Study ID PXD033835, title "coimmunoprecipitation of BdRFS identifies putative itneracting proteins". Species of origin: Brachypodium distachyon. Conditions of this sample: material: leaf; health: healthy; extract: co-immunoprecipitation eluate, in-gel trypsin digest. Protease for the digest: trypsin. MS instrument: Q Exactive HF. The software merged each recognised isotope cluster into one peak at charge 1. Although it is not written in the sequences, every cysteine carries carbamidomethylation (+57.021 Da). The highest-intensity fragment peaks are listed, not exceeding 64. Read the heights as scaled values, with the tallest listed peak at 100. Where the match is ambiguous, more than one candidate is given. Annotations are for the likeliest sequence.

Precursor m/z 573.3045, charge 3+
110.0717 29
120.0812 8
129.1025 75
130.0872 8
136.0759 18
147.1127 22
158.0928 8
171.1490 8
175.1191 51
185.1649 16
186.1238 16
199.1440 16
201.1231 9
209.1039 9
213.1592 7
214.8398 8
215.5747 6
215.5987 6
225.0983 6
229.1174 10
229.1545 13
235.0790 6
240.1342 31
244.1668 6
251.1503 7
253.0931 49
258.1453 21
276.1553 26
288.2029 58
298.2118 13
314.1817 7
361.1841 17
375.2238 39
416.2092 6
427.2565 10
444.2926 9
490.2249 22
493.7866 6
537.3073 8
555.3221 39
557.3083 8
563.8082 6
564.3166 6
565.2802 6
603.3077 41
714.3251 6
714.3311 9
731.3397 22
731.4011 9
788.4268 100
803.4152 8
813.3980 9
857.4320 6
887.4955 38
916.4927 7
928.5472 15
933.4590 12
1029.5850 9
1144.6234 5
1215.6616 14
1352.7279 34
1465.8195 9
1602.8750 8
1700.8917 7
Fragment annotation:
y1 +R	175.1191
y3 +GE	361.1841
y4 +E	490.2249
y5 +L	603.3077
y6 +K	731.4011
y7 +G	788.4268
y8 +V	887.4955
y9++ +V	493.7866
y11 +GT	1144.6234
y12 +A	1215.6616
y13 +H	1352.7279
y14 +I	1465.8195
y15 +H	1602.8750
b2 +DH	253.0931
b8++	416.2092
y1-NH3	158.0928
y11-H2O++	563.8082
b2-H2O	235.0790
b7-H2O	714.3311
b8-H2O	813.3980
a2	225.0983
VV-CO internal	171.1490
GK internal	186.1238
VV internal	199.1440
TV internal	201.1231
HA internal	209.1039
GTV-H2O internal	240.1342
HI internal	251.1503
GTV internal	258.1453
immonium H	110.0717
Leading candidate: DHIHAGTVVGKLEGER
How sure: 99%
Share of listed intensity explained: 53%
Bond coverage: 13 of 15
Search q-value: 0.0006